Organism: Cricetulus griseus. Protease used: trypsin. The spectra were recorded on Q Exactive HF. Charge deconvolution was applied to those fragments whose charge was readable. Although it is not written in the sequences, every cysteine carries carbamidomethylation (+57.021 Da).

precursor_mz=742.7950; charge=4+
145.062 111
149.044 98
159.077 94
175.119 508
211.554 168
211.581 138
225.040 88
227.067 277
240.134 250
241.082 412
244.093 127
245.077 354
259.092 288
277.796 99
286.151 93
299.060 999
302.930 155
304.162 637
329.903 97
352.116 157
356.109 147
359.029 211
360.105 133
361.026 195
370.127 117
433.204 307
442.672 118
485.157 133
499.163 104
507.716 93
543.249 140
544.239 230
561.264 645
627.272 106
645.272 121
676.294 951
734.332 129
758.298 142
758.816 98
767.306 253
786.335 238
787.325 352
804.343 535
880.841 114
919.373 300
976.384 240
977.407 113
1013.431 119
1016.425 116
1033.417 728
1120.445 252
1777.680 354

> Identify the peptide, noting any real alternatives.
* EKEKEEEEEEEDEDASGGDQDQEER (0.99)

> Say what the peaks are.
145.062: SG internal
159.077: AS internal
175.119: y1
227.067: ED-H2O internal
240.134: b2-H2O
241.082: EE-H2O internal
244.093: DQ internal
245.077: ED internal
259.092: EE internal
286.151: y2-H2O
304.162: y2
360.105: DED internal
433.204: y3
507.716: b8-NH3++
543.249: y4-H2O
544.239: y4-NH3
561.264: y4
645.272: b10++
676.294: y5
758.298: b12-H2O++
767.306: b12++
786.335: y6-H2O
787.325: y6-NH3
804.343: y6
880.841: b14-NH3++
919.373: y7
976.384: y8
1013.431: b8-H2O
1033.417: y9
1120.445: y10
1777.680: b14

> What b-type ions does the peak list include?
b10, b12 and b14.

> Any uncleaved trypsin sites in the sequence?
The peptide has 2, after K2 and K4.

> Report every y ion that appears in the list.
y1, y2, y3, y4, y5, y6, y7, y8, y9 and y10.

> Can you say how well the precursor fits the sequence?
theoretical_mz=742.7947; error=+0.4 ppm.